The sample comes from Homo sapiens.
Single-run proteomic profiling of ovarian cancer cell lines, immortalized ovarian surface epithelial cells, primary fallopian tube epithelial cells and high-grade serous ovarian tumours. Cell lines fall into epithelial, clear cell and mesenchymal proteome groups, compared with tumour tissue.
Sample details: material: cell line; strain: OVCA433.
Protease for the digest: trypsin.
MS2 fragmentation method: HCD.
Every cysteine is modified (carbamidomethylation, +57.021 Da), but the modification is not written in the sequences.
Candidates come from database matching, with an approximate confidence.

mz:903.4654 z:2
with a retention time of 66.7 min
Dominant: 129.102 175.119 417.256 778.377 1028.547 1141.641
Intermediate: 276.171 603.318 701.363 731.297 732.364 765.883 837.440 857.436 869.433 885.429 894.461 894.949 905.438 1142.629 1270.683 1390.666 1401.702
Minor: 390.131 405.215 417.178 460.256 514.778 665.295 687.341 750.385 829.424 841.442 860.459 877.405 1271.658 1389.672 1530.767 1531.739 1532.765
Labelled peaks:
1028.547  y9
417.256  y3
175.119  y1
778.377  b6
1141.641  y10
765.883  y13^2+
894.461  prec-18^2+
894.949  prec-17^2+
1270.683  y11
732.364  y6
1401.702  y12
701.363  y12^2+
603.318  y5
1390.666  b12 M+1
276.171  b2
750.385  b13-18^2+
860.459  y7
405.215  b3
665.295  b5
390.131  internal EME
1389.672  b12
1530.767  y13
514.778  y9^2+
Best hit: FKEMELPAKEADKNR (0.99)
Calculated monoisotopic mass: 1804.9142 Da
Bond coverage: 10 of 14
Protein match: Plectin (PLEC, Q15149)
Location: 461-475
Organism: Homo sapiens
Precursor neutral mass: 1804.916 Da